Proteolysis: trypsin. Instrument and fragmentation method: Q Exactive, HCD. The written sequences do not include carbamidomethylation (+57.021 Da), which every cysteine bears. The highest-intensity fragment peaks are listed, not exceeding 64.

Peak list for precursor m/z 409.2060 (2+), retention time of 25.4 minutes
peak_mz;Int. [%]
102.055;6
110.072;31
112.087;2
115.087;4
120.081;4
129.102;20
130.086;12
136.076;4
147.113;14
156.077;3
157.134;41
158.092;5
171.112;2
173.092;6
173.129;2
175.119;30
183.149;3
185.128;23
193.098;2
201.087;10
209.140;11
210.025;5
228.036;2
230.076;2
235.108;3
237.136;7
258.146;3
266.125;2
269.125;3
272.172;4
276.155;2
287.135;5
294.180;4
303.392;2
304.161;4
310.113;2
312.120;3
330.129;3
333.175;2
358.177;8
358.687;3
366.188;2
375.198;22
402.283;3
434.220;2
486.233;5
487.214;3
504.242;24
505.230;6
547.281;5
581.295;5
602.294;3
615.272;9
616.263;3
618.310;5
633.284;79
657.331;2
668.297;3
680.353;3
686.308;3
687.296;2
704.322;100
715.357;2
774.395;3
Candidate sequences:
1. IAEEAER, 99%
Mods: none; Formula: C33H56N10O14; Monoisotopic mass: 816.3977 Da; Error: -0.4 ppm; Matched intensity: 65%; Cleavages seen: 6 of 6; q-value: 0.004; Measured neutral mass: 816.397 Da
Ion assignments:
- y6, 704.32
- y5, 633.28
- a2, 157.13
- y1, 175.12
- y4, 504.24
- b2, 185.13
- y3, 375.20
- internal-AE, 201.09
- y5-18, 615.27
- immonium E, 102.06
- internal-AE-28, 173.09
- y4-18, 486.23
- y1-17, 158.09
- y2-17, 287.14
- y2, 304.16
- y5-17, 616.26
- internal-AEE, 330.13
- internal-AEE-18, 312.12
- y6-18, 686.31
- y4-17, 487.21
- immonium R-17, 112.09
- y6-17, 687.30